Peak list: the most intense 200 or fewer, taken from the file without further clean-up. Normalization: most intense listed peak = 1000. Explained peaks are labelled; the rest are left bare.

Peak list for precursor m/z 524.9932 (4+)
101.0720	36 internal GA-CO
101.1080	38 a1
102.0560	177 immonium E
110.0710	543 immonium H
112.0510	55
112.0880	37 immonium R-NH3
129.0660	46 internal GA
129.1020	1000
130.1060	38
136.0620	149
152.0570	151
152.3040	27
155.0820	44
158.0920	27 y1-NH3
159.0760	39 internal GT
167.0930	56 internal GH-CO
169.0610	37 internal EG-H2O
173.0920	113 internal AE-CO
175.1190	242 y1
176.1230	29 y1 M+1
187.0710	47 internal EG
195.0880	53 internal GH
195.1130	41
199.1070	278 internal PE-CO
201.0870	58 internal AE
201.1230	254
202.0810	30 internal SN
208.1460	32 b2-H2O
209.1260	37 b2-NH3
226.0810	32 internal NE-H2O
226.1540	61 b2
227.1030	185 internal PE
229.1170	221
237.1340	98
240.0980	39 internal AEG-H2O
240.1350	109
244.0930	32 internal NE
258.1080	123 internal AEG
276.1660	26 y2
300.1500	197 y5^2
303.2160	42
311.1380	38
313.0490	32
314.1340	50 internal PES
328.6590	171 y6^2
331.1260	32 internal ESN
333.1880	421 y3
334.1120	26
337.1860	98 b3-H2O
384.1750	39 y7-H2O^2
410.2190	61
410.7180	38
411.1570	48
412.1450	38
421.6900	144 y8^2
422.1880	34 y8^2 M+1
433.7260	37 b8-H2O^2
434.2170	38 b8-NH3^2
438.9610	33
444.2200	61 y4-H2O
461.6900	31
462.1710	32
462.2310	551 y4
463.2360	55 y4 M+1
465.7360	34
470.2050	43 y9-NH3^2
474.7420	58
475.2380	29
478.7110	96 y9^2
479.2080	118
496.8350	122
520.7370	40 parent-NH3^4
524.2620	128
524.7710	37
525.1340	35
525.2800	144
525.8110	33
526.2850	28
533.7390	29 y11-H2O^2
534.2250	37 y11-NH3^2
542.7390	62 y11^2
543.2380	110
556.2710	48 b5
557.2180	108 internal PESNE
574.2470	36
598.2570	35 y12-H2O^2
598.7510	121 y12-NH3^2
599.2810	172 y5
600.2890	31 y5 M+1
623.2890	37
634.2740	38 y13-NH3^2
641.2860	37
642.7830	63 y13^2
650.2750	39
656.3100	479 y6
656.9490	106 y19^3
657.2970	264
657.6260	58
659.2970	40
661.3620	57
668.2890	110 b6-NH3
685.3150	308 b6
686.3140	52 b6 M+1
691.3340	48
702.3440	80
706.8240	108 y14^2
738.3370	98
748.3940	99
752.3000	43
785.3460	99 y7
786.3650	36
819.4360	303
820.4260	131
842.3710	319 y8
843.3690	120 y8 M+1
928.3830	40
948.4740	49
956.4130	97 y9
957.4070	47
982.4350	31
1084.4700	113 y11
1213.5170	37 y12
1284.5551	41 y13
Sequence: KPESNEKAEGANGEGHEGTR
Match probability: 0.99
Modified residues: none
Formula: C83H133N29O35
Mass error: -3.9 ppm
Explained intensity: 59%
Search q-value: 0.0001
Protein: Grp1p (NCU07735, Q7S8Q6)

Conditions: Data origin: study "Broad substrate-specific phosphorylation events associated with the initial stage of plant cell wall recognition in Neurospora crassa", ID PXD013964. Organism(s): Neurospora crassa. Sample details: strain: FGSC 2489; genotype: wild type; medium: Vogel's salts, pre-grown on 2% sucrose; treatment: glucomannodextrins; dose: 2 mM; time: 2 minute. The proteins were cleaved with trypsin. Data acquired on Q Exactive.